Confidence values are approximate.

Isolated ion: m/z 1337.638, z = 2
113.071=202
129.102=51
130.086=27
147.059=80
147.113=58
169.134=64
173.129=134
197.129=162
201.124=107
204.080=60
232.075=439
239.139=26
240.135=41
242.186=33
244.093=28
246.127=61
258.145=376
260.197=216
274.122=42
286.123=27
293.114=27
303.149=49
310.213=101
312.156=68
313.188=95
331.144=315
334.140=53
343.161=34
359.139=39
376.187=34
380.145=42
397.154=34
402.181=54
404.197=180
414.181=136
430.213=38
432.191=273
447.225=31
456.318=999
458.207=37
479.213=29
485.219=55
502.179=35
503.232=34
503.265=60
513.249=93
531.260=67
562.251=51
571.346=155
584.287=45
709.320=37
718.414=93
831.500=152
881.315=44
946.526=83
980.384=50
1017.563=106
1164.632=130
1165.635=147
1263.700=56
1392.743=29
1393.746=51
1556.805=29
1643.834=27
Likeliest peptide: (+43.01)-TVGMVAGDEESYEVFADLFDPVIK
P(correct): 0.99
PTMs: carbamylation on the N-terminus
Chemical formula: C120H180N26O41S
Monoisotopic mass: 2673.2520 Da
Share of listed intensity explained: 59%
Backbone bonds with an ion: 13 of 23
From protein: Creatine kinase S-type, mitochondrial (CKMT2, P17540)
Residues: 105-128
Taxon: Homo sapiens
Precursor neutral mass: 2673.261 Da
Residues the ladder does not order: T1-M4, A6-Y12, P21-V22
Interpreted peaks: 456.32 y4; 432.19 b4; 260.20 y2; 404.20 a4; 197.13 internal PV; 571.35 y5; 831.50 y7; 1165.64 y10 isotope; 414.18 b4-H2O; 1164.63 y10; 1017.56 y9; 310.21 internal PVI; 513.25 b5-H2O; 718.41 y6; 946.53 y8; 312.16 internal DPV; 531.26 b5; 169.13 internal PV-CO; 503.27 a5; 147.11 y1; 1263.70 y11; 334.14 internal FAD; 129.10 y1-H2O; 584.29 b6-H2O; 380.15 internal ESY; 343.16 internal VAGD; 376.19 internal EVF; 242.19 y2-H2O; 447.23 internal EVFA; 1392.74 y12; 479.21 internal SYEV; 244.09 internal AGD; 293.11 internal YE; 130.09 y1-NH3

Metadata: The biological source of the sample is Homo sapiens. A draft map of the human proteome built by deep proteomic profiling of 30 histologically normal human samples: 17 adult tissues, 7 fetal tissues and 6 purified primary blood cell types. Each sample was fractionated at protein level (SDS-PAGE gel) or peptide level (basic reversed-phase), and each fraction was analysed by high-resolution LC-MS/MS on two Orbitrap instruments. Sample conditions: clinical group: histologically normal; time: adult; material: heart; extract: SDS-PAGE gel protein fractionation; method: gel fractionation, LTQ Orbitrap Velos; fraction: 11. Enzyme used for proteolysis: trypsin. Fragmented using HCD.